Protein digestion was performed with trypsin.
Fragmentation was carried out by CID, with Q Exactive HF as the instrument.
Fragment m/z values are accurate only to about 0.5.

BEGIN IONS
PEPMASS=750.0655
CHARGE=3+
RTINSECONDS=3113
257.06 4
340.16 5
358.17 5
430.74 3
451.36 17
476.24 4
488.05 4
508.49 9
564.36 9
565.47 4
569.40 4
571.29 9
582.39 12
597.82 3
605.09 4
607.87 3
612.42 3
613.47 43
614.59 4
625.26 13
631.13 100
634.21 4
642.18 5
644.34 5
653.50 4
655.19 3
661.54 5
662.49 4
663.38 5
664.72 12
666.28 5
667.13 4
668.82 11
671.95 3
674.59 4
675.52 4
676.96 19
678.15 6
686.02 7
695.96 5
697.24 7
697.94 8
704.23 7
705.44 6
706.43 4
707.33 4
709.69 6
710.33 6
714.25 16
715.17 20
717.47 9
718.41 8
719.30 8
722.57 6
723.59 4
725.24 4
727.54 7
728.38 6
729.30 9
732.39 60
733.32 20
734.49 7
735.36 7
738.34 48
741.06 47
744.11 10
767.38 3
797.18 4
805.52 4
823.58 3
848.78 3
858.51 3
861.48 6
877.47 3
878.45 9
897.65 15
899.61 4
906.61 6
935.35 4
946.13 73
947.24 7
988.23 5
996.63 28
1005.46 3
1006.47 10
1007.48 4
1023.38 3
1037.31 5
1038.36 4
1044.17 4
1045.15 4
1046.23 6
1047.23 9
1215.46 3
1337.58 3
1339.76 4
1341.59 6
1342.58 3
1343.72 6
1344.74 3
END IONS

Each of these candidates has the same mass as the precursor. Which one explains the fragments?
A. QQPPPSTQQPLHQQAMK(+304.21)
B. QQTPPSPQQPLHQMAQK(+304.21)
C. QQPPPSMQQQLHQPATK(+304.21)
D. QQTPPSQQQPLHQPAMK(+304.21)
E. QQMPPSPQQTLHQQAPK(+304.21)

Choice D, QQTPPSQQQPLHQPAMK(+304.21).

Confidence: 99%
Explained peaks:
  257.06 b2
  340.16 b3-H2O
  358.17 b3
  451.36 y1
  508.49 y6²⁺
  564.36 y2-H2O
  565.47 y2-H2O iso1
  582.39 y2
  613.47 y8²⁺
  631.13 y14³⁺
  653.50 y3
  664.72 y15³⁺
  676.96 b12-H2O²⁺
  732.39 y4-H2O
  733.32 y4-H2O iso1
  741.06 b13-H2O²⁺ or y10²⁺
  744.11 parent-H2O³⁺
  767.38 b7
  805.52 y11²⁺
  878.45 y5
  897.65 y13²⁺
  946.13 y14²⁺
  996.63 y15²⁺
  1006.47 b9-NH3
  1007.48 b9-NH3 iso1
  1023.38 b9